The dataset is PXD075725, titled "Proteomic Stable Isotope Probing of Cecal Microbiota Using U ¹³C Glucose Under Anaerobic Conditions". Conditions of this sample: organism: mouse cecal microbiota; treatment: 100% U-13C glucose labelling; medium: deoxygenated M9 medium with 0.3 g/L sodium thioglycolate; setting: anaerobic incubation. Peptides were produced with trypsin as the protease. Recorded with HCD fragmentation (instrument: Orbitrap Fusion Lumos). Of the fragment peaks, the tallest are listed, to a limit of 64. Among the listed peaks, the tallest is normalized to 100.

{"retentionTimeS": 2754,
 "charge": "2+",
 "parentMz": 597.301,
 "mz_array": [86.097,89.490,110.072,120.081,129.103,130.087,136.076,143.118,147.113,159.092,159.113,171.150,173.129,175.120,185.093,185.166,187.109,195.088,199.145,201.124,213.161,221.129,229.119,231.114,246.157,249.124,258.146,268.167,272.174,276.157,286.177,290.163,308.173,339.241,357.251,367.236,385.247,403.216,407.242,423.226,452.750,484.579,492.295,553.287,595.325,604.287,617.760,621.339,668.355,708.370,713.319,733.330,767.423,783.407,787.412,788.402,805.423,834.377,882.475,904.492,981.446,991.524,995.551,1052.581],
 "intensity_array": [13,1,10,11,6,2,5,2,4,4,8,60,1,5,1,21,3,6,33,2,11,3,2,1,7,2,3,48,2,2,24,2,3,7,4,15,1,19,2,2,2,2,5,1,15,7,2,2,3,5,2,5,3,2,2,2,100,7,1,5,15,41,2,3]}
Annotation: 175.120 -> y1, 246.157 -> y2, 604.287 -> y5, 733.330 -> y6, 834.377 -> y7, 981.446 -> y8, 213.161 -> b2, 185.166 -> a2, 86.097 -> immonium L/I, 120.081 -> immonium F, 159.092 -> immonium W
Best match: IVFTEGWDAR
Match confidence: almost certain
Formula: C55H80N14O16; Calculated mass: 1192.5877 Da; Explained intensity: 18%; Bonds covered: 6 of 9; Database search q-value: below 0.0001; Stretches of unproven order: I1-V2, G6-D8